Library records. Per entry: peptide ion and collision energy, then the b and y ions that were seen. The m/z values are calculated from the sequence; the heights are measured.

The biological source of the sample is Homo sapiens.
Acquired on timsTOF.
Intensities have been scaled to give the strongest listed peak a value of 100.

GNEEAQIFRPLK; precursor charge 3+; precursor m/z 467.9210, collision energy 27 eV
260.197	45	y2
301.114	62	b3
357.250	36	y3
387.255	59	y6++
451.285	66	y7++
486.803	62	y8++
513.351	71	y4
551.324	98	y9++
615.846	77	y10++
629.253	74	b6
660.419	58	y5
773.503	40	y6
901.562	100	y7
972.599	23	y8

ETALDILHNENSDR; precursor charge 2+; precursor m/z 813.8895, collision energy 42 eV
302.135	56	b3
377.178	40	y3
491.221	100	y4
530.246	44	b5
620.263	15	y5
643.330	32	b6
734.306	59	y6
756.414	44	b7
871.365	84	y7
893.473	8	b8
984.449	44	y8
1452.660	8	b13

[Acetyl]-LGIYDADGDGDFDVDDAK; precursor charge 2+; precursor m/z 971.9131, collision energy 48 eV
218.150	72	y2
333.177	100	y3
448.204	73	y4
547.272	67	y5
662.299	8	y6
790.362	18	b7
809.368	35	y7
847.383	29	b8
924.395	86	y8
962.410	60	b9
981.416	55	y9
1096.443	34	y10
1153.464	58	y11
1268.491	9	y12
1339.528	15	y13
1396.554	40	b13
1454.555	8	y14
1617.619	40	y15

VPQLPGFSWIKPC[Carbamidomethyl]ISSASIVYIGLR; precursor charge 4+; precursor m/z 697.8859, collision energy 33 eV
539.816	59	y10++
768.416	100	y14++
832.464	83	y15++
833.524	28	y7
889.006	72	y16++
899.471	56	b16++
1012.525	32	b9
1078.625	48	y10
1127.606	40	y20++